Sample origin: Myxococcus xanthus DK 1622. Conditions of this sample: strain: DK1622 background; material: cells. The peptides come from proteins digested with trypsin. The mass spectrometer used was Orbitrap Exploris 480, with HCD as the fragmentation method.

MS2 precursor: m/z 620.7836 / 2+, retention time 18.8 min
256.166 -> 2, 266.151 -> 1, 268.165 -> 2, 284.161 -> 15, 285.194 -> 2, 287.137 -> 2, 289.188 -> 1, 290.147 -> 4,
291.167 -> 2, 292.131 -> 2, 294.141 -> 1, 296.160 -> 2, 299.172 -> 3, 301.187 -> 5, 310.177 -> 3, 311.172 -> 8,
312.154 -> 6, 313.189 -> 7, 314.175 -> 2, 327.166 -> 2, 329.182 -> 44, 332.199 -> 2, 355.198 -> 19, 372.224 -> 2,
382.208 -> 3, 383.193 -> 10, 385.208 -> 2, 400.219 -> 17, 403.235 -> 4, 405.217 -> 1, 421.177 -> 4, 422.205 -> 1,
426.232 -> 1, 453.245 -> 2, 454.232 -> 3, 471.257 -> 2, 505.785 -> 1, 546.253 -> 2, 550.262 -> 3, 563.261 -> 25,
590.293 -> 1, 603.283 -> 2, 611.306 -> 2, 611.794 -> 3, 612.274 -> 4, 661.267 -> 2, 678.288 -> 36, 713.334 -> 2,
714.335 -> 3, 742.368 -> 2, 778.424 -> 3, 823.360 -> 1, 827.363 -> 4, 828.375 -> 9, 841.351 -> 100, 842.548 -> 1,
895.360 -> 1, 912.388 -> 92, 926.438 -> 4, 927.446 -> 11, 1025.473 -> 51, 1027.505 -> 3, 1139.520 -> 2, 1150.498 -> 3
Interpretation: TNLAYN[Deamidated]C[Carbamidomethyl]LDR, probability 0.99
Mods: deamidation on N6 and carbamidomethylation on C7
Chemical formula: C51H81N15O19S
Precursor error: -2.2 ppm
Share of listed intensity explained: 76%
Bond coverage: 8 of 9
Source protein: Acetyl-coenzyme A synthetase (acsA, Q1D984)
Location: 91-100
Species: Myxococcus xanthus
Measured neutral mass: 1239.553 Da
Residues the ladder does not order: D9-R10
Peak labels:
y_2: 290.15
NLA internal: 299.17
a_3: 301.19
b_3-H2O: 311.17
b_3-NH3: 312.15
b_3: 329.18
a_4: 372.22
b_4-H2O: 382.21
b_4-NH3: 383.19
b_4: 400.22
y_3: 403.24
y_6 2+: 421.18
b_5-NH3: 546.25
y_4: 563.26
precursor-NH3 2+: 612.27
y_5-NH3: 661.27
y_5: 678.29
y_6: 841.35
y_7-NH3: 895.36
y_7: 912.39
y_8: 1025.47
y_9: 1139.52